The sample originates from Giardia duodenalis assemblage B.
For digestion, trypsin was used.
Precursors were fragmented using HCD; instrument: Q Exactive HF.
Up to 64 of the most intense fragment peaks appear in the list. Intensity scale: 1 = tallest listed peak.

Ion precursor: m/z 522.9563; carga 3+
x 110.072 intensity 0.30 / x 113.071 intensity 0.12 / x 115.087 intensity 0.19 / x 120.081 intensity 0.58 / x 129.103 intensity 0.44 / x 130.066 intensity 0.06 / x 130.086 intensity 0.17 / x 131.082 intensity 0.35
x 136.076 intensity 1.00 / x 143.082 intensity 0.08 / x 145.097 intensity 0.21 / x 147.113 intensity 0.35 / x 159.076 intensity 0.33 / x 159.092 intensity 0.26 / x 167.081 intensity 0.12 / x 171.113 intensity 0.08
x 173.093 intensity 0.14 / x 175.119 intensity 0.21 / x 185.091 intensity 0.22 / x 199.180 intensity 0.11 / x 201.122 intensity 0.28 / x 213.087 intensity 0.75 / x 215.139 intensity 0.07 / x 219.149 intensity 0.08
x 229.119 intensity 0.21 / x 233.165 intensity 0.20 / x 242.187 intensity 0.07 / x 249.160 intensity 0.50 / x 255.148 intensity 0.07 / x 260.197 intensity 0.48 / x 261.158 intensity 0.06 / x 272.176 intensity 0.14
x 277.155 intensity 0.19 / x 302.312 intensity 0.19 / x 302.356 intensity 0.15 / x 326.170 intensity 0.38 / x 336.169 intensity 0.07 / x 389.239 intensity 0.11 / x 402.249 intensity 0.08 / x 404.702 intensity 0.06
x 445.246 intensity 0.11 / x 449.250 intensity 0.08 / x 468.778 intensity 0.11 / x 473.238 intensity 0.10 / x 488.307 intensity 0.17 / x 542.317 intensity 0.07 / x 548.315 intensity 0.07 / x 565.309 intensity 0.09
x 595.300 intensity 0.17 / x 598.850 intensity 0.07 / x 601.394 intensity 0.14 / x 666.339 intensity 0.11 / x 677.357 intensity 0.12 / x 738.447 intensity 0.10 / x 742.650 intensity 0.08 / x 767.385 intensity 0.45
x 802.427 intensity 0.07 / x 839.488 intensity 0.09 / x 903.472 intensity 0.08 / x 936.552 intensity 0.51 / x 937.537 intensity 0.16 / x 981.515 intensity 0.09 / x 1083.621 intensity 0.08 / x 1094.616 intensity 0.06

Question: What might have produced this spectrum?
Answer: ASPDLFPTHIVELK 99%

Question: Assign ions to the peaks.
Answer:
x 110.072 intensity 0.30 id imm. H / x 113.071 intensity 0.12 id ? / x 115.087 intensity 0.19 id ? / x 120.081 intensity 0.58 id imm. F / x 129.103 intensity 0.44 id y1-H2O / x 130.066 intensity 0.06 id ? / x 130.086 intensity 0.17 id y1-NH3 / x 131.082 intensity 0.35 id a2
x 136.076 intensity 1.00 id ? / x 143.082 intensity 0.08 id ? / x 145.097 intensity 0.21 id ? / x 147.113 intensity 0.35 id y1 / x 159.076 intensity 0.33 id b2 / x 159.092 intensity 0.26 id ? / x 167.081 intensity 0.12 id ? / x 171.113 intensity 0.08 id ?
x 173.093 intensity 0.14 id ? / x 175.119 intensity 0.21 id ? / x 185.091 intensity 0.22 id ? / x 199.180 intensity 0.11 id ? / x 201.122 intensity 0.28 id ? / x 213.087 intensity 0.75 id ? / x 215.139 intensity 0.07 id ? / x 219.149 intensity 0.08 id ?
x 229.119 intensity 0.21 id ? / x 233.165 intensity 0.20 id ? / x 242.187 intensity 0.07 id y2-H2O / x 249.160 intensity 0.50 id ? / x 255.148 intensity 0.07 id ? / x 260.197 intensity 0.48 id y2 / x 261.158 intensity 0.06 id ? / x 272.176 intensity 0.14 id ?
x 277.155 intensity 0.19 id ? / x 302.312 intensity 0.19 id ? / x 302.356 intensity 0.15 id ? / x 326.170 intensity 0.38 id int. PDL / x 336.169 intensity 0.07 id int. PTH / x 389.239 intensity 0.11 id y3 / x 402.249 intensity 0.08 id ? / x 404.702 intensity 0.06 id ?
x 445.246 intensity 0.11 id ? / x 449.250 intensity 0.08 id int. PTHI / x 468.778 intensity 0.11 id y8²⁺ / x 473.238 intensity 0.10 id int. PDLF / x 488.307 intensity 0.17 id y4 / x 542.317 intensity 0.07 id y9²⁺ / x 548.315 intensity 0.07 id ? / x 565.309 intensity 0.09 id ?
x 595.300 intensity 0.17 id ? / x 598.850 intensity 0.07 id y10²⁺ / x 601.394 intensity 0.14 id y5 / x 666.339 intensity 0.11 id ? / x 677.357 intensity 0.12 id int. PTHIVE / x 738.447 intensity 0.10 id y6 / x 742.650 intensity 0.08 id ? / x 767.385 intensity 0.45 id ?
x 802.427 intensity 0.07 id ? / x 839.488 intensity 0.09 id y7 / x 903.472 intensity 0.08 id ? / x 936.552 intensity 0.51 id y8 / x 937.537 intensity 0.16 id ? / x 981.515 intensity 0.09 id ? / x 1083.621 intensity 0.08 id y9 / x 1094.616 intensity 0.06 id ?

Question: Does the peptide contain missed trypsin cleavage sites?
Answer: Missed cleavages: none.

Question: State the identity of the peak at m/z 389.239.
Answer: m/z 389.239 is identified as y3, representing the last 3 residues (ELK), charge 1+.

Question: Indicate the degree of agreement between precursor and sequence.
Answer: The calculated m/z equals 522.9557; accordingly, the error equals +1.1 ppm.

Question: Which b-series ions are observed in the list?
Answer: b2.